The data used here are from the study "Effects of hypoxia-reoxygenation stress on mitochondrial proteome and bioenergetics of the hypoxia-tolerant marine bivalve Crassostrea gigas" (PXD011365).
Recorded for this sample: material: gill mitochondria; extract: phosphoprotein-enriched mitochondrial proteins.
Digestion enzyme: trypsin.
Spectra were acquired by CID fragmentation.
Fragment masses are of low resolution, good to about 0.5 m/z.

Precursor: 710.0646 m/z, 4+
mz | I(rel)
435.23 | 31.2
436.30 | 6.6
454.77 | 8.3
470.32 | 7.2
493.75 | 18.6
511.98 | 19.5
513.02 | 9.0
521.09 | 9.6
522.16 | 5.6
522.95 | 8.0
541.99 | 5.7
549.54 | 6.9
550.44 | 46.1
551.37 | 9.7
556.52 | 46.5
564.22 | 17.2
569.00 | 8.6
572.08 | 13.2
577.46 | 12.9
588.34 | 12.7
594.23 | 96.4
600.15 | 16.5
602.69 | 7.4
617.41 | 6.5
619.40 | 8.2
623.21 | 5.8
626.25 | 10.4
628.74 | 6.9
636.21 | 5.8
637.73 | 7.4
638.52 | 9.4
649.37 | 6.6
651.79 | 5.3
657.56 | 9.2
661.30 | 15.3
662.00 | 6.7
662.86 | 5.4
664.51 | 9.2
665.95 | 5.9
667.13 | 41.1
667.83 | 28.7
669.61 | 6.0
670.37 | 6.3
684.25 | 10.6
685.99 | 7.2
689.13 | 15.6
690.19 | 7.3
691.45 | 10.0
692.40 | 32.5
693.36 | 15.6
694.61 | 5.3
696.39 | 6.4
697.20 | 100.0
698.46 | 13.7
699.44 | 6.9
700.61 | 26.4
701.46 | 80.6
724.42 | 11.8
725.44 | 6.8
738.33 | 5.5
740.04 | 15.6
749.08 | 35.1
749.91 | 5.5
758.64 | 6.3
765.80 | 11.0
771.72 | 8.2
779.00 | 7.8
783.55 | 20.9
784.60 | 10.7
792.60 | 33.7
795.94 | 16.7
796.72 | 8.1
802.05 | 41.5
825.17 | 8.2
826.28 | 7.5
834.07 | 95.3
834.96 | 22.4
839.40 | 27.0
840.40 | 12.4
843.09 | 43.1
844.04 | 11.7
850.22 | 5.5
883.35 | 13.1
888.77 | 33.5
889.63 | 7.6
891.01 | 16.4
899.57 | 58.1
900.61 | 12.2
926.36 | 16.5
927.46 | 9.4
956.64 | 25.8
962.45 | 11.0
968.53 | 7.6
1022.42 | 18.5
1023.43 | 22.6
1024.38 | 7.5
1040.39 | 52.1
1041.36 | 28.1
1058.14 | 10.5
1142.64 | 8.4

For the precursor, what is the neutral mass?
Computed: 2836.229 Da. Method: (m/z − 1.00728) × 4.

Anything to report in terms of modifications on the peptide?
Yep: carbamidomethylation on C21.

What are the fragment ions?
m/z 435.23: y3
m/z 564.22: y4
m/z 724.42: y5
m/z 839.40: y6
m/z 926.36: y7
m/z 1040.39: y8
m/z 577.46: y9 2+
m/z 588.34: b5
m/z 1023.43: b9
m/z 749.08: b14 2+
m/z 792.60: b15 2+
m/z 843.09: b16 2+
m/z 899.57: b17 2+
m/z 956.64: b18 2+
m/z 667.13: b19 3+
m/z 802.05: b22 3+
m/z 1022.42: y8-H2O
m/z 834.07: b23 3+ or b16-H2O 2+
m/z 436.30: y3 isotope
m/z 725.44: y5 isotope
m/z 840.40: y6 isotope
m/z 927.46: y7 isotope
m/z 1024.38: b9 isotope
m/z 1041.36: y8 isotope

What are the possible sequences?
SRDDNQIHGDTVSASTLNSDC[Carbamidomethyl]EPYR
ID confidence: 0.99

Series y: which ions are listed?
y3, y4, y5, y6, y7, y8 and y9.

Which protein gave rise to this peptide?
Cell cycle control protein 50A (A0A8W8N0S6), residues 137 to 161 (shared; other genes: 4).

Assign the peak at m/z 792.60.
m/z 792.60 represents b15 2+, namely the first 15 residues (SRDDNQIHGDTVSAS), charge 2+.

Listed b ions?
b5, b9, b14, b15, b16, b17, b18, b19 and b22.